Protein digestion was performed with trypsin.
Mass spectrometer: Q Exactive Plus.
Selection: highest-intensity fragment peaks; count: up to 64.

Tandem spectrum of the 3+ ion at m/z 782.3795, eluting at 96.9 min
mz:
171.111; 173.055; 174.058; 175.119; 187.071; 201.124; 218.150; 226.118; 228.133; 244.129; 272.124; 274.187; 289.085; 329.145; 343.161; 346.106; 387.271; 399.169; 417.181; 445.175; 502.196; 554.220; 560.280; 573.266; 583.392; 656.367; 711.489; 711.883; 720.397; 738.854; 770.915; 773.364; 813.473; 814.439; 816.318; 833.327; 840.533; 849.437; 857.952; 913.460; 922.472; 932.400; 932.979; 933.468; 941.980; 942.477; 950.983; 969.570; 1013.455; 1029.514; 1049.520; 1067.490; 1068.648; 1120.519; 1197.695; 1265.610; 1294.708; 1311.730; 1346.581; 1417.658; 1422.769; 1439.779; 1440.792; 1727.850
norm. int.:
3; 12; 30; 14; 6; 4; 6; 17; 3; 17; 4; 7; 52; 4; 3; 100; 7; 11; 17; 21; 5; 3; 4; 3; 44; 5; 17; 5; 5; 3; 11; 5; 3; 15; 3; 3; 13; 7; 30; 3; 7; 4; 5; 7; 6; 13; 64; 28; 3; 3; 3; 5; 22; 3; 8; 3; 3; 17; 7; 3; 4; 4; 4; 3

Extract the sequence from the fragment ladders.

For precursor m/z 782.3795 and charge 3+: neutral mass 2344.117 Da.

The y ions, taken from the C-terminus, build up from water plus a proton (19.018):
y1 175.119: +156.101 = R
y2 274.187: +99.068 = V
y3 387.271: +113.084 = L/I
y5 583.392: +196.121 = a gap that may be P + V (this step gives no order)
y6 711.489: +128.097 = K
y7 840.533: +129.044 = E
y8 969.570: +129.037 = E
y9 1068.648: +99.078 = V
y10 1197.695: +129.047 = E
y11 1311.730: +114.035 = N
y12 1439.779: +128.049 = Q
MH+ - last y ion: 905.34 = an unresolved gap

Starting from a proton (1.007), the b series reads from the N-terminus:
b1 174.058: +173.051 = M with the terminal +42.01
b2 289.085: +115.027 = D
b3 346.106: +57.021 = G
b4 445.175: +99.069 = V
b5 502.196: +57.021 = G

From b 502.196, y 1439.779 and the neutral mass: 404.16 = an unresolved gap

So far the sequence reads [Acetyl]-MDGVG[404.16]QNEVEEK[196.121]LVR, with masses in place of the unread parts. Mass does not tell L from I, so L stands for either.

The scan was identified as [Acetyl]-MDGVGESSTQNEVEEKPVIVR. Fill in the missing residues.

ESST weighs 404.154, for the gap of 404.16.
PV weighs 196.121, for the gap of 196.121.
The peptide's calculated mass is 2344.122 Da.

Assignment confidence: almost certain
Fragment assignments: 173.055 [internal-DG] | 174.058 [b1] | 175.119 [y1] | 187.071 [internal-GE] | 272.124 [internal-DGV] | 274.187 [y2] | 289.085 [b2] | 329.145 [internal-DGVG] | 343.161 [internal-NEV] | 346.106 [b3] | 387.271 [y3] | 417.181 [a4] | 445.175 [b4] | 502.196 [b5] | 583.392 [y5] | 656.367 [y11^2] | 711.489 [y6] | 711.883 [y12-NH3^2] | 720.397 [y12^2] | 770.915 [y13^2] | 814.439 [y14^2] | 840.533 [y7] | 849.437 [y15-NH3^2] | 857.952 [y15^2] | 913.460 [y16-H2O^2] | 922.472 [y16^2] | 941.980 [y17-H2O^2] | 942.477 [y17-NH3^2] | 950.983 [y17^2] | 969.570 [y8] | 1068.648 [y9] | 1197.695 [y10] | 1294.708 [y11-NH3] | 1311.730 [y11] | 1422.769 [y12-NH3] | 1439.779 [y12] | 1440.792 [y12 iso1]